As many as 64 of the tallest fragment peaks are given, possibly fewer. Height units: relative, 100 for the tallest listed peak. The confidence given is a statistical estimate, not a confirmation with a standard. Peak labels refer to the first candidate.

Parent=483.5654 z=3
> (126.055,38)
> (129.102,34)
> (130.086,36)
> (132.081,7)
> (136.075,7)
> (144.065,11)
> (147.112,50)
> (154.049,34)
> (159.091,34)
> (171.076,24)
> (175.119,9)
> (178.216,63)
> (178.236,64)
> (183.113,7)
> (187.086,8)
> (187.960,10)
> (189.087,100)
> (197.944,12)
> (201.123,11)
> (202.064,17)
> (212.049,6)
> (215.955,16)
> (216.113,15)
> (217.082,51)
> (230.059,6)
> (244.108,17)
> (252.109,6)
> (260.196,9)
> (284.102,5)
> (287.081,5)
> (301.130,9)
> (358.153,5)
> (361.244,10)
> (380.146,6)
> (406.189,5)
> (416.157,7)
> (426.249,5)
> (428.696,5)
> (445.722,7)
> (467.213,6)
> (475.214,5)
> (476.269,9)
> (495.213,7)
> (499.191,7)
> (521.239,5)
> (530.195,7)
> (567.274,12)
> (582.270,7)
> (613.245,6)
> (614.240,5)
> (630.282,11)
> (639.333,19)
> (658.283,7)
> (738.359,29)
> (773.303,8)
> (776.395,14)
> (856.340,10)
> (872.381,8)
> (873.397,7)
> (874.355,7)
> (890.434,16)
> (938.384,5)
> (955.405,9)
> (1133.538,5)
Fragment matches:
147.112 y1
260.196 y2
361.244 y3
476.269 y4
639.333 y5
776.395 y6
890.434 y7
445.722 y7(2+)
1133.538 y9
567.274 y9(2+)
217.082 b2
129.102 y1-H2O
130.086 y1-NH3
955.405 b8-H2O
189.087 a2
358.153 internal GWN
380.146 internal YDT
416.157 internal HYD
495.213 internal GWNH
530.195 internal NHYD
136.075 imm(Y)
159.091 imm(W)
Putative IDs: {"SEVGWNHYDTIK": 0.99}
Mods: none
Molecular formula: C65H93N17O21
Theoretical neutral mass: 1447.6732 Da
Error: +0.8 ppm
Bonds covered: 9 of 11
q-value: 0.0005
Observed mass: 1447.674 Da
Specificity: one end was not made by the enzyme

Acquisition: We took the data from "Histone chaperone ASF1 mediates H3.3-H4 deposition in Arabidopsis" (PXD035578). The specimen is from Arabidopsis thaliana. The sample: strain: Col-0; method: IP-MS, 140 min gradient, Orbitrap. Proteins were cut into peptides with trypsin. Spectra were acquired by HCD fragmentation.